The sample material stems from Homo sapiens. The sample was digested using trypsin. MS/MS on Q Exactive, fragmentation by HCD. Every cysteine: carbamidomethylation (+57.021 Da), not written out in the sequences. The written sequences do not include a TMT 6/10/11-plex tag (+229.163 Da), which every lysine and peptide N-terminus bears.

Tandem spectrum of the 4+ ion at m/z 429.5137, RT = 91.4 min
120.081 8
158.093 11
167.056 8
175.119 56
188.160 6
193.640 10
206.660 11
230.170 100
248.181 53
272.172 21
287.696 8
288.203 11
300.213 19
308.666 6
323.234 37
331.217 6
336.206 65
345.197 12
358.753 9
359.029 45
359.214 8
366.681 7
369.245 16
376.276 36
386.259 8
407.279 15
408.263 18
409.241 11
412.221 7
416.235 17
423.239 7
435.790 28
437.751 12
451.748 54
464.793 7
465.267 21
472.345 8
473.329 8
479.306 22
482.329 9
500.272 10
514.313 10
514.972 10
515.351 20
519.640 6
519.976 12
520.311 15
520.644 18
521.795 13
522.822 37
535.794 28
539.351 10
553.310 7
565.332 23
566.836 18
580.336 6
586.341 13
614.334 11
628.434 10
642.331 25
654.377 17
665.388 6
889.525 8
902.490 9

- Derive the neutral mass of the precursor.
  Subtract 1.00728 from the m/z and multiply the result by 4: 1714.026 Da.

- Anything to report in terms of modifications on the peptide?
  No.

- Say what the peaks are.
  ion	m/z
y1+	175.119
y3++	323.234
y4++	358.753
y5++	407.279
y6++	435.790
y7++	479.306
y8++	522.822
y9++	580.336
y11++	665.388
b1++	193.640
b4++	336.206
b6++	423.239
b7+	902.490
b7++	451.748
b8++	500.272
b9++	535.794
b11+++	514.313
y1-NH3+	158.093
y2-NH3+	515.351
y3-NH3+	628.434
b2-NH3+	482.329
b3-NH3+	539.351
b4-NH3+	654.377
cleaved tag	230.170

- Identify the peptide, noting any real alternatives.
  RLGDSSGPALKR (0.99)

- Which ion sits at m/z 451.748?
  m/z 451.748 is identified as b7++, representing the first 7 residues (RLGDSSG), charge 2+.

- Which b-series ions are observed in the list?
  b1, b4, b6, b7, b8, b9 and b11.